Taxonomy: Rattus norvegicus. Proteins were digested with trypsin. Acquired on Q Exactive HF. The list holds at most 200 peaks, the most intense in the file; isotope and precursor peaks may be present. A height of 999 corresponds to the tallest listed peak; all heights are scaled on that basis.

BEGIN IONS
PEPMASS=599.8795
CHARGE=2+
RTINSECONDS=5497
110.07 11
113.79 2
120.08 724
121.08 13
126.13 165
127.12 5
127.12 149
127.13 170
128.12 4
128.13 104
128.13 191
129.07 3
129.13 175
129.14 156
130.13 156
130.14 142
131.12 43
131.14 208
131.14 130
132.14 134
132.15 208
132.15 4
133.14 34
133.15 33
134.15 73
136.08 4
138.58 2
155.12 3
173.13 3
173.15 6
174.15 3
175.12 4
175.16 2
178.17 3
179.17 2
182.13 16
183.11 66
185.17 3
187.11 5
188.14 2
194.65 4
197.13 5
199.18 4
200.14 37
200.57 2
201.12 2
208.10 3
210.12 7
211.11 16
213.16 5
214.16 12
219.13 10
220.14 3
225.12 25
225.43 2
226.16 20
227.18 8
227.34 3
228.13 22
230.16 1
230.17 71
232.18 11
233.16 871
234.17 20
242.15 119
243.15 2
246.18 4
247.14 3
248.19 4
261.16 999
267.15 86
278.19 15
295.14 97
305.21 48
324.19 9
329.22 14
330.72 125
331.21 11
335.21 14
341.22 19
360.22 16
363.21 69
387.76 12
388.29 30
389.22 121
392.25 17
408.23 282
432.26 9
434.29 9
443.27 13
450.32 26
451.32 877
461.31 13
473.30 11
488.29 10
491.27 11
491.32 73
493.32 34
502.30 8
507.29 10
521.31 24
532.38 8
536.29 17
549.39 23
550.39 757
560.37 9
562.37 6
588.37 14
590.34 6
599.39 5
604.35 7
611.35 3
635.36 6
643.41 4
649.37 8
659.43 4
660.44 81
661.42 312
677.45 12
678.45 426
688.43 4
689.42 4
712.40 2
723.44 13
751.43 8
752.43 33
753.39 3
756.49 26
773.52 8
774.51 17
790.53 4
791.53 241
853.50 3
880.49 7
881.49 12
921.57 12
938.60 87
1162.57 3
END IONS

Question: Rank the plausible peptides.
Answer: LFFLQVK(tmtpro)
Confidence in the match: high

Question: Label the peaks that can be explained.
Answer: y1 (451.32), y2 (550.39), y3 (678.45), y4 (791.53), y5 (938.60), b2 (261.16), b3 (408.23), b4 (521.31), b5 (649.37), y1-17 (434.29), y2-18 (532.38), y3-18 (660.44), y3-17 (661.42), y4-18 (773.52), y4-17 (774.51), y4-17^2 (387.76), y5-17 (921.57), b2-18 (243.15), a2 (233.16), a4 (493.32), internal QV-28 (200.14), internal LQ-28 (214.16), internal QV (228.13), internal LQ (242.15), internal FF-28 (267.15), internal FF (295.14), internal LQV (341.22), internal FLQ (389.22), internal FLQV (488.29), internal FFLQ (536.29), Imm-F (120.08), intact tag (305.21), reporter ion (126.13), reporter ion (127.12), reporter ion (127.12), reporter ion (127.13), reporter ion (128.12), reporter ion (128.13), reporter ion (128.13), reporter ion (129.13), reporter ion (129.14), reporter ion (130.13), reporter ion (130.14), reporter ion (131.14), reporter ion (131.14), reporter ion (132.14), reporter ion (132.15), reporter ion (132.15), reporter ion (133.14), reporter ion (133.15), reporter ion (134.15), Imm-F iso1 (121.08), a2 iso1 (234.17)

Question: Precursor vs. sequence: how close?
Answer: The calculated m/z comes out at 599.8796, for an error of -0.1 ppm.